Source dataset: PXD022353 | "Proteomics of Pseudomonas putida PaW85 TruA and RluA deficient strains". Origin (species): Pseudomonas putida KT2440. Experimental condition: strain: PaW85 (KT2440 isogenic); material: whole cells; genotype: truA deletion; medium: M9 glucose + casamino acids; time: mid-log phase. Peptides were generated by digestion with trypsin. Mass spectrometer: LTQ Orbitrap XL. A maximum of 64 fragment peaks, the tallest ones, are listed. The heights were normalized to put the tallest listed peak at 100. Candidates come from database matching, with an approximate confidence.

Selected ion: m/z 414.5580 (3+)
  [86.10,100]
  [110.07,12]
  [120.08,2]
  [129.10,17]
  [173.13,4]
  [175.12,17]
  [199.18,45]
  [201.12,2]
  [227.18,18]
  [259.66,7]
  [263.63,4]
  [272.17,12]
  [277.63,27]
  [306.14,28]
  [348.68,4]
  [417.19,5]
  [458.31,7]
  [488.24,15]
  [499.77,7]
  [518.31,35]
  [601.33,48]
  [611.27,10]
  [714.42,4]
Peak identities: {"y(1)": 175.12, "y(4)": 518.31, "y(4) 2+": 259.66, "b(3)": 417.19, "b(4) 2+": 277.63, "b(5)": 611.27, "b(5) 2+": 306.14, "imm. L/I": 86.10, "imm. H": 110.07, "imm. F": 120.08}
ID: RMEHGLPFVR
Confidence in the match: almost certain, 99%
Formula: C55H88N18O13S; Bonds covered: 5 of 9; Protein match: Riboflavin biosynthesis protein RibD (ribD, Q88QH9); Species: Pseudomonas putida; Stretches of unproven order: R1-E3, P7-V9